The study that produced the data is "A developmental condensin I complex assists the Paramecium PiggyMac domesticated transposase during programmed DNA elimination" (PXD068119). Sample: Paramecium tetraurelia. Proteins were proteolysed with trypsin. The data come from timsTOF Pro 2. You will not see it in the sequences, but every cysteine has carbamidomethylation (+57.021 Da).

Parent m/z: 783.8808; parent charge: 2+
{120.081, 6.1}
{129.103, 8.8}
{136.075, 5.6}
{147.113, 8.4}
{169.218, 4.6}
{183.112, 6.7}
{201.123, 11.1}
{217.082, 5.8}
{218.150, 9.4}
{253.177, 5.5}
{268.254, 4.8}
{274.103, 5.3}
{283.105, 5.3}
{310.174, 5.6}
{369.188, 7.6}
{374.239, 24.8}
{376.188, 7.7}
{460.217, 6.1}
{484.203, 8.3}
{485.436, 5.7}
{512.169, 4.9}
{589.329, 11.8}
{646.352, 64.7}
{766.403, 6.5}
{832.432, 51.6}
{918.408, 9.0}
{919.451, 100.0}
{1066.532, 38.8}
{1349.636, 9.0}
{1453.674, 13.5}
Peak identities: 120.081 imm F, 129.103 y1-H2O, 147.113 y1, 183.112 b2-H2O, 201.123 b2, 217.082 SE internal, 218.150 y2, 274.103 SEG internal, 374.239 y4, 484.203 b5-NH3, 589.329 y6, 646.352 y7, 832.432 y8, 919.451 y9, 1066.532 y10, 1453.674 y14
Assignment: LSEGNFSWGSQGVAK (prob. 99%)
Precursor mass error: -0.2 ppm
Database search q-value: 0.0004
Observed mass: 1565.747 Da
Order not fixed by the main ion series: E3-N5, S10-Q11, G12-V13